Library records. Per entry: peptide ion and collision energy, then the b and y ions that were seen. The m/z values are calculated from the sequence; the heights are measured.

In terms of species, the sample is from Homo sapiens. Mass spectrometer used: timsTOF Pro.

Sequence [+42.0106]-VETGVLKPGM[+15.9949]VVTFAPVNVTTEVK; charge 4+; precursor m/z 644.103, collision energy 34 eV
246.181; 405 [y2],
375.224; 550 [y3],
429.198; 308 [b4],
476.271; 999 [y4],
493.779; 678 [y9++],
529.298; 312 [y10++],
577.319; 251 [y5],
676.388; 273 [y6],
685.373; 229 [b13++],
752.424; 348 [y14++],
790.430; 295 [y7],
866.498; 224 [b8],
889.499; 290 [y8],
892.487; 317 [b17++],
986.552; 216 [y9],
1057.589; 194 [y10]

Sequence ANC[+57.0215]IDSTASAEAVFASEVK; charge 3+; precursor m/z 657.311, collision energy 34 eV
533.293; 336 [y5],
574.229; 922 [b5],
661.261; 538 [b6],
680.361; 864 [y6],
779.430; 999 [y7],
850.467; 576 [y8],
920.378; 451 [b9],
979.509; 691 [y9],
1120.458; 211 [b11],
1137.579; 518 [y11]

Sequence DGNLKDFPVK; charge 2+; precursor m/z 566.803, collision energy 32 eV
287.099; 194 [b3],
343.234; 632 [y3],
400.183; 508 [b4],
490.302; 535 [y4],
528.278; 464 [b5],
605.329; 556 [y5],
643.305; 454 [b6],
733.424; 454 [y6],
790.373; 999 [b7],
846.508; 130 [y7],
986.494; 59 [b9]

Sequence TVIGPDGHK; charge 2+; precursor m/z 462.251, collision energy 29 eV
341.193; 788 [y3],
371.229; 669 [b4],
456.220; 618 [y4],
553.273; 999 [y5],
610.294; 613 [y6],
723.378; 731 [y7],
777.389; 309 [b8]